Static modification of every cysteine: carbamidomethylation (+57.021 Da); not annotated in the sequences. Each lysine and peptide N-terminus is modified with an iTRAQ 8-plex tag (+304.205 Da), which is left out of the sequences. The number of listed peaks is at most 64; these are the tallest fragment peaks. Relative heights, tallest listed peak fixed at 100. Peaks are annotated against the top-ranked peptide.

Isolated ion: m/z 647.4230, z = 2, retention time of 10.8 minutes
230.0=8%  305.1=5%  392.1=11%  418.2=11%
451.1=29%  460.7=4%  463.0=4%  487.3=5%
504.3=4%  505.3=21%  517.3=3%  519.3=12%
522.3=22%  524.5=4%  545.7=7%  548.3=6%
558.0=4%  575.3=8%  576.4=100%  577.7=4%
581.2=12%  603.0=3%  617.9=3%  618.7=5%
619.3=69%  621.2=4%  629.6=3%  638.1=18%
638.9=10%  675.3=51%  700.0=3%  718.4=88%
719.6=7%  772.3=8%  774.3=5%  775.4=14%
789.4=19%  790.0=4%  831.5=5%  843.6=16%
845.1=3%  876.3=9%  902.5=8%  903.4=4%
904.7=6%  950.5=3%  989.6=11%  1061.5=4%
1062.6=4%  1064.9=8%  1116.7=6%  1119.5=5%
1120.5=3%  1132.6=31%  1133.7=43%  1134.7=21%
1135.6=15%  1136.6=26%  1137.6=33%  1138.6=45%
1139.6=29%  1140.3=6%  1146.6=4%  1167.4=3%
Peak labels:
451.1,y1
522.3,y2
619.3,y3
718.4,y4
831.5,y5
463.0,b2
576.4,b3
675.3,b4
772.3,b5
843.6,b6
504.3,y2-H2O
505.3,y2-NH3
548.3,a3
638.1,prec-H2O^2+
Matches: {"GTLVPAK": "almost certain"}
Molecular formula: C45[13C]14H104N14[15N]2O15
Share of listed intensity explained: 46%
Cleavages seen: 5 of 6
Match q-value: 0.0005
Protein: Aspartate--tRNA ligase, mitochondrial (MSD1, P15179)
Protein positions: 303-309
Taxon: Saccharomyces cerevisiae
Order taken from the database: G1-T2

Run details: Material from Saccharomyces cerevisiae was analysed. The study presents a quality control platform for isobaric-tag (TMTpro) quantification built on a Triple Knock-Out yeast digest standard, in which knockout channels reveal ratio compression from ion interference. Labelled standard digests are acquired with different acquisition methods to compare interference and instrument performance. Enzymatic digestion was performed using trypsin. Dissociation method: CID. Fragment m/z values are accurate only to about 0.5.